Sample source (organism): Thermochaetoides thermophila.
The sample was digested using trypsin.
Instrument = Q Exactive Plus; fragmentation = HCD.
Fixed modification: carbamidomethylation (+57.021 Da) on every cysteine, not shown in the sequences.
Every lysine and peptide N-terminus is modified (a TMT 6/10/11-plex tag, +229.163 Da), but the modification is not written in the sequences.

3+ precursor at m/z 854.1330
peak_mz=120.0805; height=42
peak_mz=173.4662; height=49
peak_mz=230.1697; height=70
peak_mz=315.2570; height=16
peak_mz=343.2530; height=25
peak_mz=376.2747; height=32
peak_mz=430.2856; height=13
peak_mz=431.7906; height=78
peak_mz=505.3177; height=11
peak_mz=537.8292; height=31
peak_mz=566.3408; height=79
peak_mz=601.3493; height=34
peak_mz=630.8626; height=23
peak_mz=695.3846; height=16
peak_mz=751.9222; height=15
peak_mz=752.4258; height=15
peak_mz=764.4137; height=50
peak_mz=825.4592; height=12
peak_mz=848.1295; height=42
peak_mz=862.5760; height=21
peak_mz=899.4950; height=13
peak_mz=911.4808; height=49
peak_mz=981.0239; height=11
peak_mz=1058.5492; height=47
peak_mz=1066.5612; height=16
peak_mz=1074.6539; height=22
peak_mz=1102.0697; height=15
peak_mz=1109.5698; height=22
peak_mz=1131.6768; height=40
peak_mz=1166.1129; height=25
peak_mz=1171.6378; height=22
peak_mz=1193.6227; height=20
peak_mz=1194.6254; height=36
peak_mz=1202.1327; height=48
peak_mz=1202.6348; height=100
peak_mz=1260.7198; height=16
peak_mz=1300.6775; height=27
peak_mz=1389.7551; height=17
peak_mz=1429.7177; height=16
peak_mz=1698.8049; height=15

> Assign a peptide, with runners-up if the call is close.
LSGNYFFLEEGPDKEK (prob. 99%)

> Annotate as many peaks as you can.
immonium F	120.0805
whole tag	230.1697
a1+	315.2570
b1+	343.2530
y1+	376.2747
b2+	430.2856
y3++	431.7906
y2+	505.3177
y5++	537.8292
y6++	566.3408
b4+	601.3493
y7++	630.8626
y8++	695.3846
y9++	751.9222
y9++ isotope	752.4258
b5+	764.4137
y10++	825.4592
precursor-H2O+++	848.1295
y3+	862.5760
b6+	911.4808
b7+	1058.5492
y5+	1074.6539
y15++	1109.5698
y6+	1131.6768
b8+	1171.6378
y7+	1260.7198
b9+	1300.6775
y8+	1389.7551
b10+	1429.7177
b13+	1698.8049

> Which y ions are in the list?
y1, y2, y3, y5, y6, y7, y8, y9, y10 and y15.

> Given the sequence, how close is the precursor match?
Referenced to the computed m/z of 854.1349, the error is -2.3 ppm.

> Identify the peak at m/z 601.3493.
Peak m/z 601.3493 -> b4+: the first 4 residues (LSGN), charge 1+.